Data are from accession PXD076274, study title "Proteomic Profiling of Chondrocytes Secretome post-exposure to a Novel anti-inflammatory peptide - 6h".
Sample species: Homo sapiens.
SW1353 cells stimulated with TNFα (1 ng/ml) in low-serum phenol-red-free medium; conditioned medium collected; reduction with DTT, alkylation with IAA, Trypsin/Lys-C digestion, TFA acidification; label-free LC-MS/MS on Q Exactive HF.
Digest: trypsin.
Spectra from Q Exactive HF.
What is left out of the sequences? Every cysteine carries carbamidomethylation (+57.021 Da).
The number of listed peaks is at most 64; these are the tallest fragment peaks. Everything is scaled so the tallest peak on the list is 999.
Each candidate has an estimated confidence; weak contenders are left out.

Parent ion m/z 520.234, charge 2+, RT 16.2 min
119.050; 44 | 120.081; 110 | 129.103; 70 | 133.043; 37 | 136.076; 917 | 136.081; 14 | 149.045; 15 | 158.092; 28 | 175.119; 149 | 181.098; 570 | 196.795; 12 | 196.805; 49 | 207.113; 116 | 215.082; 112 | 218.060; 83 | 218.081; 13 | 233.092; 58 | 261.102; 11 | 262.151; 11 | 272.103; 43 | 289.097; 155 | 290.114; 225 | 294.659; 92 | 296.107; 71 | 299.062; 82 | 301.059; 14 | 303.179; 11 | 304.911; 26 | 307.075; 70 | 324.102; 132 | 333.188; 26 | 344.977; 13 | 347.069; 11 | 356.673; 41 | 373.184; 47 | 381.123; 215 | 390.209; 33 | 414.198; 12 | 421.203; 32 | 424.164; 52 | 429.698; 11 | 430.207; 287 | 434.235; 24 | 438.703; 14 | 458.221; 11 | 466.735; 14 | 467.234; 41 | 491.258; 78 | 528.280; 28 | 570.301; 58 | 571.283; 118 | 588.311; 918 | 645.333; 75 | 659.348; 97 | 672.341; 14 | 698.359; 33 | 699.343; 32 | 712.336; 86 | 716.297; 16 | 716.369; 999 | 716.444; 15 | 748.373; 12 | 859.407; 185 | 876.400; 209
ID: YCPDLESR (prob. 75%)
Explained peaks: 716.369 [y(6)], 136.076 [immonium Y], 876.400 [y(7)], 175.119 [y(1)], 324.102 [b(2)], 296.107 [a(2)], 373.184 [y(3)-H2O], 133.043 [immonium C(cam)], 698.359 [y(6)-H2O], 699.343 [y(6)-NH3], 158.092 [y(1)-NH3], 438.703 [y(7) 2+], 262.151 [y(2)], 429.698 [y(7)-H2O 2+]